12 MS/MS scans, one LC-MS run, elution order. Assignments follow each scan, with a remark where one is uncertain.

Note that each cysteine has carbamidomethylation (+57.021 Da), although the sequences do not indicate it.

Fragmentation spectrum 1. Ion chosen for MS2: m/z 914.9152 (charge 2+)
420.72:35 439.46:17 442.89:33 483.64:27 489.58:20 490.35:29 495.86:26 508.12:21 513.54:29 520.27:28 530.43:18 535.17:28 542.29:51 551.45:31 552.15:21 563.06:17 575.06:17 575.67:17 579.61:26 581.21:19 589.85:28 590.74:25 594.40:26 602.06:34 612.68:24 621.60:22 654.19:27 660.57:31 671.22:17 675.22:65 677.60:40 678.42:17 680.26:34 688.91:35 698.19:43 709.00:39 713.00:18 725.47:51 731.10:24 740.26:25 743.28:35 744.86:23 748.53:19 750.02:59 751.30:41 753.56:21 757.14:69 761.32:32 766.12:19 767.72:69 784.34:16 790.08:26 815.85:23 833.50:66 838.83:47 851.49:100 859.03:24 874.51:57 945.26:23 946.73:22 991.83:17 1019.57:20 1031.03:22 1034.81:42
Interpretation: unknown

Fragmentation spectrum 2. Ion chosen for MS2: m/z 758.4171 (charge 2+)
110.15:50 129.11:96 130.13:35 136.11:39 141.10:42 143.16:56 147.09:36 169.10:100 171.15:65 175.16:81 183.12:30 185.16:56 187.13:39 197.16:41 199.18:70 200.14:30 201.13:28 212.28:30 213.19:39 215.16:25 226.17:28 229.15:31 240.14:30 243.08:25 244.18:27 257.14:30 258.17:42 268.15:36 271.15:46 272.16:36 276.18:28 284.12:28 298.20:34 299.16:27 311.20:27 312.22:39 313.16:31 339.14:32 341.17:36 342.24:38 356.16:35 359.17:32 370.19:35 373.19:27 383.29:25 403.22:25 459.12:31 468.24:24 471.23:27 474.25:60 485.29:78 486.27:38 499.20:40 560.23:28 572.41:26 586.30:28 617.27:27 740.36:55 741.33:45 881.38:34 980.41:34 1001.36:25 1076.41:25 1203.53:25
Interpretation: APVYEAAQVTPLQK picked at isotope +1
Certainty: 90%
Not ruled out: -
Cleavages seen: 6 of 13 | Order not shown by the fragments: A1-P2, Y4-E5, A6-V9, P11-Q13
Annotation: 129.11 [y1-H2O]; 136.11 [Y immonium]; 141.10 [a2]; 147.09 [y1]; 169.10 [b2]; 240.14 [a3]; 257.14 [y2-H2O]; 268.15 [b3]; 370.19 [y3-H2O]; 403.22 [a4]; 468.24 [y4-NH3]; 485.29 [y4]; 560.23 [b5]; 586.30 [y5]

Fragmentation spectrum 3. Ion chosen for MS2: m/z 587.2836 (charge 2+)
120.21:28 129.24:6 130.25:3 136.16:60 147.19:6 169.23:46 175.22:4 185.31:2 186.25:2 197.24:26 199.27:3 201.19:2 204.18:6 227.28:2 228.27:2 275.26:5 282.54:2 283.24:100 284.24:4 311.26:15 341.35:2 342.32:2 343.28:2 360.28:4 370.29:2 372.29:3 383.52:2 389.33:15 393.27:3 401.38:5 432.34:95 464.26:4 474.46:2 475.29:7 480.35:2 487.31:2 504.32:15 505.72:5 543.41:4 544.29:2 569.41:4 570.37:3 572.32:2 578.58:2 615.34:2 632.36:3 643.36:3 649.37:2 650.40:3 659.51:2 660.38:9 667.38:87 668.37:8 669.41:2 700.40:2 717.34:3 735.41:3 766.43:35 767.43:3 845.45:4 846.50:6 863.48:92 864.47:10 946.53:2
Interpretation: YFPVYDNAGK
Certainty: 99%
Not ruled out: -
Precursor error: +2.1 ppm | Cleavages seen: 8 of 9 | Order not shown by the fragments: Y1-F2
Annotation: 120.21 [F immonium]; 129.24 [y1-H2O]; 147.19 [y1]; 186.25 [y2-H2O]; 204.18 [y2]; 275.26 [y3]; 283.24 [a2]; 311.26 [b2]; 372.29 [y4-NH3]; 389.33 [y4]; 432.34 [y8++]; 487.31 [y5-NH3]; 504.32 [y5]; 649.37 [y6-H2O]; 650.40 [y6-NH3]; 667.38 [y6]; 668.37 [y6 isotope]; 766.43 [y7]; 845.45 [y8-H2O]; 846.50 [y8-NH3]; 863.48 [y8]; 864.47 [y8 isotope]

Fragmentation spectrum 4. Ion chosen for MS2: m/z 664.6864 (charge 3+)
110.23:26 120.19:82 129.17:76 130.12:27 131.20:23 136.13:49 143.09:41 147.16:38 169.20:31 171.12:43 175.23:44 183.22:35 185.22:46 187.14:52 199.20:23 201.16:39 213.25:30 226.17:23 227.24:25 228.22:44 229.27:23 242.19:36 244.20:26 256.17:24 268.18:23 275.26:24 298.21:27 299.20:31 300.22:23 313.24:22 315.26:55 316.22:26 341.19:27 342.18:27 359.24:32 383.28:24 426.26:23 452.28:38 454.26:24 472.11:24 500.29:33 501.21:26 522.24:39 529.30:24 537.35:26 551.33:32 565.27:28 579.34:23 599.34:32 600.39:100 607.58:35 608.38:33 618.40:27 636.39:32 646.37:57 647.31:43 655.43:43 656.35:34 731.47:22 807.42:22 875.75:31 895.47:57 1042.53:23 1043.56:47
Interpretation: unknown

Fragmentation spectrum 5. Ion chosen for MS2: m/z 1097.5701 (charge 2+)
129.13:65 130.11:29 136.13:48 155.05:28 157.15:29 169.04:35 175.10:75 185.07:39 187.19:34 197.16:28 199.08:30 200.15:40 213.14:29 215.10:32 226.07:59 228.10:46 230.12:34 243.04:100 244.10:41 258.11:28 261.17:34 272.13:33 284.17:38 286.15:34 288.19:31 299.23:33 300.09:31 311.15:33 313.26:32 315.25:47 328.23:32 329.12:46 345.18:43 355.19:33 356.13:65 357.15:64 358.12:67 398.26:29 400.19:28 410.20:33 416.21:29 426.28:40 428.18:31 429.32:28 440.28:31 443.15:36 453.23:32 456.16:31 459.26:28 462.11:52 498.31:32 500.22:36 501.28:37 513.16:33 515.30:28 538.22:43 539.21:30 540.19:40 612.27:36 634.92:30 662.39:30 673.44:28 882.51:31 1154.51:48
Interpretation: no reliable match

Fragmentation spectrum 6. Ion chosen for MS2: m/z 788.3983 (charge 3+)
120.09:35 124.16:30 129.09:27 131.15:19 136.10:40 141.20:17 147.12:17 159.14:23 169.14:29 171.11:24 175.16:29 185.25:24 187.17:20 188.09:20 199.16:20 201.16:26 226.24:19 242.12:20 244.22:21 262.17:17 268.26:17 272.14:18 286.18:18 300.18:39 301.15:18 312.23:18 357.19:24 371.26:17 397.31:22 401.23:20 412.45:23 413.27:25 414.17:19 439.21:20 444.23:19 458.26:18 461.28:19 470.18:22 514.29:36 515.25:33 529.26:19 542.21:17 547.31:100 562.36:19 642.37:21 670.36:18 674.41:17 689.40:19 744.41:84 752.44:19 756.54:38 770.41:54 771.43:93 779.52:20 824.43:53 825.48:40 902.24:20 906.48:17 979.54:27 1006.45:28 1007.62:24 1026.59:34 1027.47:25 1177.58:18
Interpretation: unidentified

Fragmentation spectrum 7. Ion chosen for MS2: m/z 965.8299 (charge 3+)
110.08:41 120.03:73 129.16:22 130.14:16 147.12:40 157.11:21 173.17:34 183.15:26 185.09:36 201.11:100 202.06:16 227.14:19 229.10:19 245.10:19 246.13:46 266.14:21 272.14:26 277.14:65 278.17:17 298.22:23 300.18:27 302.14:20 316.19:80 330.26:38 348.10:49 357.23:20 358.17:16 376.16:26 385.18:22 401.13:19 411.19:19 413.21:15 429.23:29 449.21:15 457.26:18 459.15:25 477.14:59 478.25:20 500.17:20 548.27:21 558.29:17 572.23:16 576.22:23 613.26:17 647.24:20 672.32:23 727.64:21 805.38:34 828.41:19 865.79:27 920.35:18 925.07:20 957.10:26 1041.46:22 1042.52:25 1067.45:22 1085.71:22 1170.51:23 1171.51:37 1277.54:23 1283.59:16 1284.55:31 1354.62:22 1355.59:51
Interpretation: MPPDLSAGMVLVGSVASGTASNVM(ox)IYLAK
Certainty: 30%
Not ruled out: something unlisted (prob. 70%)
Annotation: 129.16 [y1-H2O]; 147.12 [y1]; 201.11 [a2]; 229.10 [b2]; 298.22 [a3]; 413.21 [a4]; 613.26 [a6]; 1171.51 [y24++]; 1283.59 [y12]; 1355.59 [b14]

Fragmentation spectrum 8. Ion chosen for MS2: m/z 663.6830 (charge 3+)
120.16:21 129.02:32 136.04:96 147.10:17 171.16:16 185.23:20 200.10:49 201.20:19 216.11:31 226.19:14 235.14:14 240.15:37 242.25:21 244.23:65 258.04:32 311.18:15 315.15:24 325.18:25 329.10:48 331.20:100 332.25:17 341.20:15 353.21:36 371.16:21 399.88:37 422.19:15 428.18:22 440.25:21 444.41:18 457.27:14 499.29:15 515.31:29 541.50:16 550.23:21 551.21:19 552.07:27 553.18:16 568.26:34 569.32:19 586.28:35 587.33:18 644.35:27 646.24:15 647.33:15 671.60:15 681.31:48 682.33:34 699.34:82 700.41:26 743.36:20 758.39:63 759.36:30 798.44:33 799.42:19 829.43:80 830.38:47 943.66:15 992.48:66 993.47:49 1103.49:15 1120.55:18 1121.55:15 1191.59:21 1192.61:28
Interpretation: unassigned

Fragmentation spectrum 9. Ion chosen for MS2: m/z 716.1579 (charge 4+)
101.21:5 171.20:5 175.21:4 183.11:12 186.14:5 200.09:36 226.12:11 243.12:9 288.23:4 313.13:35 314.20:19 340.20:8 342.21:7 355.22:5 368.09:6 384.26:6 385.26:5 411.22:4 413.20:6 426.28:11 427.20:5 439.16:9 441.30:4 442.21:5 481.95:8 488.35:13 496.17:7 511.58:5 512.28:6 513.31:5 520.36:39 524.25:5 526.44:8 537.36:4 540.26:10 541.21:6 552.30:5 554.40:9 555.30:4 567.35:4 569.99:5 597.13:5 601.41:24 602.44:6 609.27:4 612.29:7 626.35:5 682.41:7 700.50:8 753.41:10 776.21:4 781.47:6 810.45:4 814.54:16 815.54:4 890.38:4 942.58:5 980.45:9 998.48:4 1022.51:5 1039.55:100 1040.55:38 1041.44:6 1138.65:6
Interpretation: AQILQQAGTSVLAQANQVPQNVLSLLR picked at isotope +1
Certainty: 90%
Not ruled out: -
Cleavages seen: 17 of 26 | Order not shown by the fragments: A1-Q2, T9-S10, V11-Q17, S24-L25
Annotation: 175.21 [y1]; 183.11 [b2-NH3]; 200.09 [b2]; 288.23 [y2]; 313.13 [b3]; 384.26 [y3-NH3]; 426.28 [b4]; 488.35 [y4]; 520.36 [y9++]; 537.36 [b5-NH3]; 554.40 [b5]; 569.99 [y10++]; 601.41 [y5]; 602.44 [y5 isotope]; 682.41 [b6]; 700.50 [y6]; 753.41 [b7]; 810.45 [b8]; 814.54 [y7]; 815.54 [y7 isotope]; 942.58 [y8]; 980.45 [b10-H2O]; 998.48 [b10]; 1039.55 [y9]; 1040.55 [y9 isotope]; 1138.65 [y10]

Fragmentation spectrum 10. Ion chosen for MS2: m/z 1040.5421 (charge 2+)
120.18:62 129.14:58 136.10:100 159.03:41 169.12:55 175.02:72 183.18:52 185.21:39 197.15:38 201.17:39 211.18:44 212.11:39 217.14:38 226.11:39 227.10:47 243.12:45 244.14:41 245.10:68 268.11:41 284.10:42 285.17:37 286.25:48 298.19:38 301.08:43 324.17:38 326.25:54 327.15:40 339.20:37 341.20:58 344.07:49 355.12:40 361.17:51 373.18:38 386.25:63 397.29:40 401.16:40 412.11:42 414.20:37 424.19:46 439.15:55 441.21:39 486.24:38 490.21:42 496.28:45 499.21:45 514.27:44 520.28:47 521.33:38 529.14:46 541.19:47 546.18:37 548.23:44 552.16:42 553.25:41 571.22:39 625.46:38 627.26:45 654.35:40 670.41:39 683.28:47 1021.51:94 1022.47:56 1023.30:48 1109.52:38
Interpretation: EDVPSERYLGYLEQLLR
Certainty: 65%
Not ruled out: something unlisted (prob. 35%)
Annotation: 136.10 [Y immonium]; 175.02 [y1]; 217.14 [a2]; 245.10 [b2]; 344.07 [b3]; 401.16 [y3]; 441.21 [b4]; 496.28 [y8++]; 529.14 [y4]

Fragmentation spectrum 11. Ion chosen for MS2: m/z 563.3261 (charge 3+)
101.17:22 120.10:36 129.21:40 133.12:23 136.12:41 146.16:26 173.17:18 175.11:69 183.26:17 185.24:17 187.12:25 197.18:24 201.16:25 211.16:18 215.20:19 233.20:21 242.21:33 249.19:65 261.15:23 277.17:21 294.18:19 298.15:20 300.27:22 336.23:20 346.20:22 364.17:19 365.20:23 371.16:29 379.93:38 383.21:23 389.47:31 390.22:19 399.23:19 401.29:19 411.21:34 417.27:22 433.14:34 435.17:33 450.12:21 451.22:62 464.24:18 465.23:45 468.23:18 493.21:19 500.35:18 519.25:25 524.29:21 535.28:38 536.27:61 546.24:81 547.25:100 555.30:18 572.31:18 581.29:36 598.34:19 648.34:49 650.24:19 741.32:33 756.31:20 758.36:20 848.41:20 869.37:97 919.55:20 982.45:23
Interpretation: no confident match

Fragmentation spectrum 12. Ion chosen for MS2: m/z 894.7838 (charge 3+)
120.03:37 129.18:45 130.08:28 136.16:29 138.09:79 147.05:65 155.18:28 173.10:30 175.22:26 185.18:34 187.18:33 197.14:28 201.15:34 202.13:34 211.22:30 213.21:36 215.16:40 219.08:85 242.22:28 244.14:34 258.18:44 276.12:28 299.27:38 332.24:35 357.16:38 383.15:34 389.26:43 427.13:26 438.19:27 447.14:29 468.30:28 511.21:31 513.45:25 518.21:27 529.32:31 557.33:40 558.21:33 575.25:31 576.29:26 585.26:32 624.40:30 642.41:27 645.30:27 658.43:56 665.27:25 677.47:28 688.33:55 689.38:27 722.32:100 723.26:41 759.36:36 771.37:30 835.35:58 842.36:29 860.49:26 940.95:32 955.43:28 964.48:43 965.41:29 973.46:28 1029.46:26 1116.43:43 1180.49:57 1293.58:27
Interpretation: unidentified

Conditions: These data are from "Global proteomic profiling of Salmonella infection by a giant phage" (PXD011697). The sample analysed here came from Salmonella phage SPN3US. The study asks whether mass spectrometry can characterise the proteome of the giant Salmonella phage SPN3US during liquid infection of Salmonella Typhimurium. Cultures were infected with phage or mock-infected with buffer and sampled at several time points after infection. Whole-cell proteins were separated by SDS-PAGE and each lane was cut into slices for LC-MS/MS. Experimental condition: material: cells; medium: M9CA medium with glucose. enzyme=trypsin. The instrument was Orbitrap Fusion Lumos. MS2 resolution: low (0.5 m/z tolerance).